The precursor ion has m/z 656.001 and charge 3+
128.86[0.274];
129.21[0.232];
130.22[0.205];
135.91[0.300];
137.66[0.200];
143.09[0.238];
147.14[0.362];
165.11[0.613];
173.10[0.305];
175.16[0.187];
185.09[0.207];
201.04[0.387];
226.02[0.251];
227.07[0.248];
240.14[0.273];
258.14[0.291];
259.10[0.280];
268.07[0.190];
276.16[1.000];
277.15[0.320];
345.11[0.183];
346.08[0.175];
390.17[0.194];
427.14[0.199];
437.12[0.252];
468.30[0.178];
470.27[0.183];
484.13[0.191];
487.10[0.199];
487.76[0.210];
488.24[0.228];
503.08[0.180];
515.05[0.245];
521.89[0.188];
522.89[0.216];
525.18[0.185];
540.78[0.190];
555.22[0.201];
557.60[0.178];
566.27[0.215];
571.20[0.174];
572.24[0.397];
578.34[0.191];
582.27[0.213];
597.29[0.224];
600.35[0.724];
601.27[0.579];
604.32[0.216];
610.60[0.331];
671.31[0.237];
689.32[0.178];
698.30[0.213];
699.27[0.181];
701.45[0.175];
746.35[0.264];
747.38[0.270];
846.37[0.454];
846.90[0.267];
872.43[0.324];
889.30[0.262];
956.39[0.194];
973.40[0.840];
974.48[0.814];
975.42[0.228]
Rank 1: FQSINSTSKPEFPQVEK
Confidence: 99%
Mods: none | Molecular formula: C88H136N22O29 | Matched intensity: 27% | Bonds covered: 6 of 16 | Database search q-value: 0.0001 | Neutral mass: 1964.981 Da | Order not fixed by the main ion series: F1-I4, S6-K9, P10-E11, P13-E16
What each peak is:
128.86[0.274] (none);
129.21[0.232] (none);
130.22[0.205] (none);
135.91[0.300] (none);
137.66[0.200] (none);
143.09[0.238] (none);
147.14[0.362] (y(1));
165.11[0.613] (none);
173.10[0.305] (none);
175.16[0.187] (none);
185.09[0.207] (none);
201.04[0.387] (none);
226.02[0.251] (none);
227.07[0.248] (none);
240.14[0.273] (none);
258.14[0.291] (b(2)-H2O or y(2)-H2O);
259.10[0.280] (none);
268.07[0.190] (none);
276.16[1.000] (y(2) or b(2));
277.15[0.320] (none);
345.11[0.183] (none);
346.08[0.175] (none);
390.17[0.194] (none);
427.14[0.199] (none);
437.12[0.252] (none);
468.30[0.178] (none);
470.27[0.183] (none);
484.13[0.191] (none);
487.10[0.199] (none);
487.76[0.210] (none);
488.24[0.228] (b(9)-H2O++);
503.08[0.180] (none);
515.05[0.245] (none);
521.89[0.188] (none);
522.89[0.216] (none);
525.18[0.185] (none);
540.78[0.190] (none);
555.22[0.201] (none);
557.60[0.178] (none);
566.27[0.215] (none);
571.20[0.174] (none);
572.24[0.397] (none);
578.34[0.191] (none);
582.27[0.213] (none);
597.29[0.224] (none);
600.35[0.724] (y(5));
601.27[0.579] (none);
604.32[0.216] (none);
610.60[0.331] (b(11)++);
671.31[0.237] (none);
689.32[0.178] (y(12)++);
698.30[0.213] (none);
699.27[0.181] (none);
701.45[0.175] (none);
746.35[0.264] (y(13)++);
747.38[0.270] (y(6));
846.37[0.454] (y(15)++ or b(15)++);
846.90[0.267] (none);
872.43[0.324] (none);
889.30[0.262] (none);
956.39[0.194] (none);
973.40[0.840] (y(8));
974.48[0.814] (none);
975.42[0.228] (none)

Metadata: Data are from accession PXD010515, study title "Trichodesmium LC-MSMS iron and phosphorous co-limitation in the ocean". Sample origin: Trichodesmium erythraeum IMS101. Sample details: strain: IMS101. The protease here was trypsin. The instrument used was Orbitrap Fusion. Fragment tolerance: 0.5 m/z.